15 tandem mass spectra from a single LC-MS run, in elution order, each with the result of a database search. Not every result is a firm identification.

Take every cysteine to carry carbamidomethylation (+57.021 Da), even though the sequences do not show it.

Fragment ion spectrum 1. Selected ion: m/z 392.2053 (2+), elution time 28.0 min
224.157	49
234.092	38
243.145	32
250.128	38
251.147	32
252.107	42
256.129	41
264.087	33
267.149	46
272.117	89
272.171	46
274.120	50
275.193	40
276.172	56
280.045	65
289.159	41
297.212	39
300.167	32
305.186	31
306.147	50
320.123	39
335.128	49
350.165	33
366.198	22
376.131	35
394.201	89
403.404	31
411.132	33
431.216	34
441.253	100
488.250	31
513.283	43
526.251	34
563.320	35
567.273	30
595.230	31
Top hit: unassigned

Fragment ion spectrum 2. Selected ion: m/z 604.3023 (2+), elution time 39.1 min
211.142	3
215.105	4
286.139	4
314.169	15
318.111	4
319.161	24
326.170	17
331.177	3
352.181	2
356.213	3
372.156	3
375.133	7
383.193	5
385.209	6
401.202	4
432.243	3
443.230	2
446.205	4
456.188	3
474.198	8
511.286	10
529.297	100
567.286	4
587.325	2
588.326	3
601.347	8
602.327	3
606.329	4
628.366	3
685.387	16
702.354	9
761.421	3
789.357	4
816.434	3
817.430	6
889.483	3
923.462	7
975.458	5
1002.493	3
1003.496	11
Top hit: unidentified

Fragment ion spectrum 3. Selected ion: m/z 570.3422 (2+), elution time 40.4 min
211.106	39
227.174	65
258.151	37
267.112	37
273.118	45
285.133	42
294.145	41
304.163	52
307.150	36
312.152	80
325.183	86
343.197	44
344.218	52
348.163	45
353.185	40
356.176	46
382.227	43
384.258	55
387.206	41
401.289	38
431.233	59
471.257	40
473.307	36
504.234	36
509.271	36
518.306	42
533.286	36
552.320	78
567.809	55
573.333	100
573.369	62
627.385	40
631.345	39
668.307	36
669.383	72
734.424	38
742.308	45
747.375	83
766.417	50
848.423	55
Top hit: no peptide assigned

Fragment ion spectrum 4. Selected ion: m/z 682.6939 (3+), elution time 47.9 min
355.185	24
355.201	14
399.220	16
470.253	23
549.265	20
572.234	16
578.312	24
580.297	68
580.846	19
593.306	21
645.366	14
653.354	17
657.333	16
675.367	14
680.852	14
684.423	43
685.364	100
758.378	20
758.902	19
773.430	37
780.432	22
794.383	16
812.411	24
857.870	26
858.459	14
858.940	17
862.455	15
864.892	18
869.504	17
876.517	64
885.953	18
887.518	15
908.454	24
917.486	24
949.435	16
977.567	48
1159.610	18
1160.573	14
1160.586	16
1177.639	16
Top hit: VDQGSPSVVYQLGYHVGLK
Confidence: weak
Fragment ions:
773.43,y7+
780.43,y14++
869.50,y8-NH3+
1160.57,b11+
1177.64,y10+

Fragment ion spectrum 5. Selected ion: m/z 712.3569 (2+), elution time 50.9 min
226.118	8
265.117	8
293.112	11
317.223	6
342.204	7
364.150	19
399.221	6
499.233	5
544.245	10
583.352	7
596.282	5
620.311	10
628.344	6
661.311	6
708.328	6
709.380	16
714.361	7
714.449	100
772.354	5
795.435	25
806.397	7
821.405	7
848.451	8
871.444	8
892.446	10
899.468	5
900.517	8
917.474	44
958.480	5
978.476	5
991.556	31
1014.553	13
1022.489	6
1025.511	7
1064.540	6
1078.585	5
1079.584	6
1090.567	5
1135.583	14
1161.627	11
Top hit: not identified

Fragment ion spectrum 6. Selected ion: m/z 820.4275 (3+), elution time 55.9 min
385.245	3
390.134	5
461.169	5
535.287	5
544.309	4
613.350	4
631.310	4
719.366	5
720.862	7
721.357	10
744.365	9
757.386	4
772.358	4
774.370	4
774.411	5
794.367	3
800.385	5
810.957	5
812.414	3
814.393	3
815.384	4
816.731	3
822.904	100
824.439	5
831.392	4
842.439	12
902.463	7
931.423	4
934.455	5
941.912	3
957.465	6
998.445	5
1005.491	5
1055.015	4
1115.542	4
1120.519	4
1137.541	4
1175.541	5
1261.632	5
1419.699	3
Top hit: SKLETLPENIVVMASQTQLDSR
Confidence: weak
Fragment ions:
719.37,y6+
934.46,y8+
1005.49,y9+

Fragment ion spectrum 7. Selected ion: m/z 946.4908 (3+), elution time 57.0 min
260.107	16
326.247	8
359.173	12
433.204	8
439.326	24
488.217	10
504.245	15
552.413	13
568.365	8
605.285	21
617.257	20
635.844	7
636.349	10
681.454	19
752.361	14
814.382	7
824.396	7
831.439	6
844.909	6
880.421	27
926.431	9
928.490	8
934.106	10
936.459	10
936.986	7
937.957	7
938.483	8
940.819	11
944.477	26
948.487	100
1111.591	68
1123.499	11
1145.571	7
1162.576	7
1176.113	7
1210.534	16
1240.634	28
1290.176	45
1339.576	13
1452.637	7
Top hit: no confident match

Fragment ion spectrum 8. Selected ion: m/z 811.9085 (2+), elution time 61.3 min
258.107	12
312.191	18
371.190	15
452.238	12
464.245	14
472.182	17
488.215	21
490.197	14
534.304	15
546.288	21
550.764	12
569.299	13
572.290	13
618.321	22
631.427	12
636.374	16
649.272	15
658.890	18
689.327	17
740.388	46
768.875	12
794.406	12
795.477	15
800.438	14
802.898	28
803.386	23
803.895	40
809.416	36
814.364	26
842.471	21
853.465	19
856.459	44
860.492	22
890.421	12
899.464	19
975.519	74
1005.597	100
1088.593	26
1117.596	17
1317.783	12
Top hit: no reliable match

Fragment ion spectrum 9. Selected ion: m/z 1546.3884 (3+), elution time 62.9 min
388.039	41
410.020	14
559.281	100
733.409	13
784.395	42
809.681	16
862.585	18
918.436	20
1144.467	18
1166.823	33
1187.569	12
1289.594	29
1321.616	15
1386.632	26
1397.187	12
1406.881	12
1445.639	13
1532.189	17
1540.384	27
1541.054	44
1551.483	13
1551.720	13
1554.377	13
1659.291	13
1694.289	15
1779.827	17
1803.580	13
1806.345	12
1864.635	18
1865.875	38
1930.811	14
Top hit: no confident match

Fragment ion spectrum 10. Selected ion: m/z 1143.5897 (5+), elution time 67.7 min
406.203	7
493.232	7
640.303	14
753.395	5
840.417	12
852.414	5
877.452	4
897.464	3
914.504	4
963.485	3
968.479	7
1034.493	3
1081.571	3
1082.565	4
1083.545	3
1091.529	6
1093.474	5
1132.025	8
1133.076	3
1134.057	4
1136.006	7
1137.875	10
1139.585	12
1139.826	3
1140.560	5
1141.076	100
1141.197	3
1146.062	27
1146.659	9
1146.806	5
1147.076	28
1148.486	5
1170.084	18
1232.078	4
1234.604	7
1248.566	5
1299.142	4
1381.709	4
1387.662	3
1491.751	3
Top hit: unknown
Part of the spectrum fits: TEDSGTSATLEGVQQSSGTSGQQLLQSLFSGSSR, charge 3, m/z 1144.21; its peaks: y4+ 406.20, y6+ 640.30, y8+ 840.42, y9+ 968.48, y10+ 1081.57, b13+ 1248.57

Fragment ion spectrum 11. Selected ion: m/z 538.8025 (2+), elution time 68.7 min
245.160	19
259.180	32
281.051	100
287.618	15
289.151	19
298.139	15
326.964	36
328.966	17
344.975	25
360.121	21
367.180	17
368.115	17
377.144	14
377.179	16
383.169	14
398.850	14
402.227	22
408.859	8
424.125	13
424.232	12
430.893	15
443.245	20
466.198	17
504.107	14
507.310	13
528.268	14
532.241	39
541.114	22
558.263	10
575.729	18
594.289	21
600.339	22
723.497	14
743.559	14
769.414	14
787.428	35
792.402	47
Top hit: no confident match

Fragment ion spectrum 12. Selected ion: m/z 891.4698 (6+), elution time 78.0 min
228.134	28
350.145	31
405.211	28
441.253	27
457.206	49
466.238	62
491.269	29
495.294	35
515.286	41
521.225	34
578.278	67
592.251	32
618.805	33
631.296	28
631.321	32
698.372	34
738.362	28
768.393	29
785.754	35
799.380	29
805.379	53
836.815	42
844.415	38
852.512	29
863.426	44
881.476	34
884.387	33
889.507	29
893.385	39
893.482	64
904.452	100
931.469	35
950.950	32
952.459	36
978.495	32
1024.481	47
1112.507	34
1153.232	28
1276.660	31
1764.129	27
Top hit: no peptide assigned

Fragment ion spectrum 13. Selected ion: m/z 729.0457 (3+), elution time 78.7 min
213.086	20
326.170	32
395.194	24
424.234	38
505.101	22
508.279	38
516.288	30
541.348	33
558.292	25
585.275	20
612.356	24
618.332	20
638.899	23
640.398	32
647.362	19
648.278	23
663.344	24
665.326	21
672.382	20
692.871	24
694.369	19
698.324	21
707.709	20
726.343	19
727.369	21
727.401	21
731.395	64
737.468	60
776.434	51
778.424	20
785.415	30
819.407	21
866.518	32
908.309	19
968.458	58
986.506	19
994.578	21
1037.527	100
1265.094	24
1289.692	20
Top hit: no reliable match

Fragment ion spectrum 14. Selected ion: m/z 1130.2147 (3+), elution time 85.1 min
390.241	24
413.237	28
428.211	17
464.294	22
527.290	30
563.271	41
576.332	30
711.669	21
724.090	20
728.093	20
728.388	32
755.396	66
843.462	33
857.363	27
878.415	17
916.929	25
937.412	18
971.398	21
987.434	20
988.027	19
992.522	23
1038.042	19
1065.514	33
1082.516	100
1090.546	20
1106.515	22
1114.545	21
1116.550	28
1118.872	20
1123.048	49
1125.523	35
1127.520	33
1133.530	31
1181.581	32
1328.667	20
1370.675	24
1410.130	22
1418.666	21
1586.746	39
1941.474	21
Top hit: unassigned

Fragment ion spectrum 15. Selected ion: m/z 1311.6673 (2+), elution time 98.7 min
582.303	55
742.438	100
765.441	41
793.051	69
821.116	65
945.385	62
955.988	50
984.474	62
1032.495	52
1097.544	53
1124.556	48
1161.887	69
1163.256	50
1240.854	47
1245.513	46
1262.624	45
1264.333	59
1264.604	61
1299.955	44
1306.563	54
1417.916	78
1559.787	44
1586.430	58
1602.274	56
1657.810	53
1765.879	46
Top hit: unknown

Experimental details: The sample under study is from Arabidopsis thaliana. Conditions of this sample: extract: IgG bead affinity purification, in-gel tryptic digest. Digested with trypsin. MS instrument: maXis.